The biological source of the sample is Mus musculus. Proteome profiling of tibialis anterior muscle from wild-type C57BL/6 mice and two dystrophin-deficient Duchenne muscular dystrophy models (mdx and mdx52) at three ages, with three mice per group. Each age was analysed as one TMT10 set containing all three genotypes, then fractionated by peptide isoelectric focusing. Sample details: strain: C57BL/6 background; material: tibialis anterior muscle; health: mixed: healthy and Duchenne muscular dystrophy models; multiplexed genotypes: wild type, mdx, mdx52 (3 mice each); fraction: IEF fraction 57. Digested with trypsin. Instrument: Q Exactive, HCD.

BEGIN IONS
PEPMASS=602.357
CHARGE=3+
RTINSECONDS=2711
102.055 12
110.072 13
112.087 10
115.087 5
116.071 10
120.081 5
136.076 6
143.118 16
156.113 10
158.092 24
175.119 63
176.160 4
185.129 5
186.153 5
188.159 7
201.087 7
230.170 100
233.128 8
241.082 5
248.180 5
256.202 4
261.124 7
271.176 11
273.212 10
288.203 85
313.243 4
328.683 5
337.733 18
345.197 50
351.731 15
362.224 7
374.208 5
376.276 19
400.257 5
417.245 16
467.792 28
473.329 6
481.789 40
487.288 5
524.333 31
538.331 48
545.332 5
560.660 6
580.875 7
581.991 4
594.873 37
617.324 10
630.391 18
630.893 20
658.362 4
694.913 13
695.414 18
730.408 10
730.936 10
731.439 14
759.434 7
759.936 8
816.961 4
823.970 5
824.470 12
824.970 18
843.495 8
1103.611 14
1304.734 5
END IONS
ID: (+229.16)-DK(+229.16)PYILAEELR, probability 0.99
Mods: a TMT 6/10/11-plex tag on the N-terminus and a TMT 6/10/11-plex tag on K2; Molecular formula: C77[13C]8H139N17[15N]2O23; Intensity explained: 71%; Bond coverage: 10 of 10; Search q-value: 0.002; Protein's organism: Mus musculus; Measured neutral mass: 1804.049 Da; Order taken from the database: none
Annotated peaks: 175.119: y1 +R, 288.203: y2 +L, 417.245: y3 +E, 617.324: y5 +AE, 730.408: y6 +L, 843.495: y7 +I, 1103.611: y9 +PY, 730.936: y10^2 +K(+229.16), 345.197: b1 +(+229.16)-D, 351.731: b2^2 +K(+229.16), 400.257: b3^2 +P, 481.789: b4^2 +Y, 538.331: b5^2 +I, 594.873: b6^2 +L, 630.391: b7^2 +A, 694.913: b8^2 +E, 759.434: b9^2 +E, 158.092: y1-17, 271.176: y2-17, 185.129: int LA, 201.087: int AE, 233.128: int PY-28, 261.124: int PY, 374.208: int PYI, 487.288: int PYIL, 102.055: imm(E), 112.087: imm(R-17), 136.076: imm(Y), 230.170: cleaved tag, 630.893: b7^2+i, 695.414: b8^2+i, 731.439: y10^2+i, 759.936: b9^2+i